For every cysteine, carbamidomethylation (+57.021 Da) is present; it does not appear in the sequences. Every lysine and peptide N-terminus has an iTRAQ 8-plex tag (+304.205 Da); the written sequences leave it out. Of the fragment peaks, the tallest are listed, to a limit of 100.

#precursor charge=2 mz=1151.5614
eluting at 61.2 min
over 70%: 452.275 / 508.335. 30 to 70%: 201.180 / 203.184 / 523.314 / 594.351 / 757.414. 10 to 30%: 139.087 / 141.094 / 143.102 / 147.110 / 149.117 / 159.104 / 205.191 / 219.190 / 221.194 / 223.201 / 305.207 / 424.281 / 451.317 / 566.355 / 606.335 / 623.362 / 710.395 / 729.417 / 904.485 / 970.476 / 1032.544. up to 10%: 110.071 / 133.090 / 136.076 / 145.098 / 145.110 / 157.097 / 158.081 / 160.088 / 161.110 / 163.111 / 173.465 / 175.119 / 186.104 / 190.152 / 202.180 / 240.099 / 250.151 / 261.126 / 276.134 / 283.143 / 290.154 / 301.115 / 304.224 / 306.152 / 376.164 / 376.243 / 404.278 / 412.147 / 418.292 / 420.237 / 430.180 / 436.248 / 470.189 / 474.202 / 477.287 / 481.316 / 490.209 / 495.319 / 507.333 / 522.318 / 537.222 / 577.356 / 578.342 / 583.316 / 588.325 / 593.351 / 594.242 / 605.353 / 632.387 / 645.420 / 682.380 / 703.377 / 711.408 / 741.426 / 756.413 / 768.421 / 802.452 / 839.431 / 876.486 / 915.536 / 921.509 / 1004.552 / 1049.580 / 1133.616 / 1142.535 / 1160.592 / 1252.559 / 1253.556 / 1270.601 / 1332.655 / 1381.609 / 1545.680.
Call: FAAYFQQGDMESN[Deamidated]GK
Confidence in the match: 0.99
Other candidates: none found
PTMs: deamidation on N13
Mass error: -5.0 ppm
Measured neutral mass: 2301.108 Da
Residues whose order the peaks leave open: G8-D9
Matched peaks: immonium Y at 136.076, int(FQ) at 276.134, int(QGD) at 301.115, a1 at 424.281, y1 at 451.317, b1 at 452.275, a2 at 495.319, y2 at 508.335, b2 at 523.314, a3 at 566.355, b3 at 594.351, y3-18 at 605.353, y3-17 at 606.335, y3 at 623.362, y4 at 710.395, a4 at 729.417, b4 at 757.414, y5 at 839.431, a5 at 876.486, b5 at 904.485, y6 at 970.476, b6 at 1032.544, y8 at 1142.535, b7 at 1160.592, y9-18 at 1252.559, y9-17 at 1253.556, y9 at 1270.601, b9 at 1332.655, y10-17 at 1381.609, y11 at 1545.680

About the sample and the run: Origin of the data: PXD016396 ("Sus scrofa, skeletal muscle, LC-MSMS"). The biological material was derived from Sus scrofa domesticus. Conditions of this sample: run type: fraction series; strain: Duroc x Landrace x Large White crossbred; material: longissimus dorsi skeletal muscle; multiplexed diets: control (1.31% lysine), lysine deficiency (0.83% lysine), lysine rescue, pooled reference; fraction: 12. Proteolysis: trypsin. Recorded with HCD fragmentation (instrument: Orbitrap Fusion).